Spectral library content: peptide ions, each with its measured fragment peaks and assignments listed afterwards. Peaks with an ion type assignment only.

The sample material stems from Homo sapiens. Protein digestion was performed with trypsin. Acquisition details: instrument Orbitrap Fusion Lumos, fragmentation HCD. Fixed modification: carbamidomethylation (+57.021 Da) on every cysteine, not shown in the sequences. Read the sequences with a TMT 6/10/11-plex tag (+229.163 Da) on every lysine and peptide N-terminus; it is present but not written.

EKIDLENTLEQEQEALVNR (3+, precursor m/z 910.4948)
175.118 13 y1
230.169 15 intact tag
240.097 6 internal EQ-H2O
243.134 3 internal LE
258.108 6 internal EQ
272.135 7 y2-NH3
289.161 10 y2
358.739 7 b2++
359.212 5 b1
371.200 3 y3-NH3
388.230 10 y3
415.282 4 b3++
472.795 100 b4++
501.315 9 y4
529.336 15 b5++
534.773 3 y9-H2O++
572.351 26 y5
593.858 28 b6++
650.880 45 b7++
692.399 28 b8-H2O++
701.401 53 y6
716.468 4 b2
748.940 4 b9-H2O++
749.443 9 b9-NH3++
757.946 14 b9++
758.449 16 b9++ iso1
812.432 6 y7-NH3
813.960 7 b10-NH3++
822.467 24 b10++
822.969 28 b10++ iso1
829.454 23 y7
877.984 4 b11-NH3++
886.500 11 b11++
904.825 23 prec-NH3+++
940.480 5 y8-H2O
942.020 3 b12-H2O++
942.502 3 b12-NH3++
944.582 14 b4
951.027 4 b12++
958.498 22 y8
1057.652 5 b5
1068.536 5 y9-H2O
1069.529 13 y9-NH3
1079.570 5 b14++
1080.073 8 b14++ iso1
1086.555 23 y9
1197.591 6 y10-H2O
1198.591 8 y10-H2O iso1
1215.595 27 y10
1300.757 6 b7
1328.676 12 y11
1543.784 5 y13
Certainty: almost certain

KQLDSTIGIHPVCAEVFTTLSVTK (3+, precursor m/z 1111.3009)
110.071 34 immonium H
230.170 34 intact tag
235.120 7 internal HP
357.159 10 internal PVC
376.275 27 y1
472.307 13 b4++
477.323 39 y2
557.237 21 internal PVCAE
566.342 27 b6++
576.391 12 y3
587.427 12 b1
622.887 17 b7++
651.395 100 b8++
656.307 13 internal PVCAEV
663.426 34 y4
707.937 56 b9++
767.465 8 b10-H2O++
776.478 71 b10++
824.998 14 b11++
828.574 9 b3
860.531 9 y6-NH3
874.528 18 b12++
877.554 19 y6
943.600 35 b4
950.517 13 y15-H2O++
959.520 10 y15++
978.601 25 y7
1054.586 26 b15++
1104.098 10 b16++
1105.608 12 prec-NH3+++
1125.667 41 y8
1131.681 13 b6
1219.672 13 b18-NH3++
1224.724 18 y9
1244.753 14 b7
1301.781 38 b8
1414.862 49 b9
1424.815 10 y11
1551.921 20 b10
1780.979 12 y14
Certainty: almost certain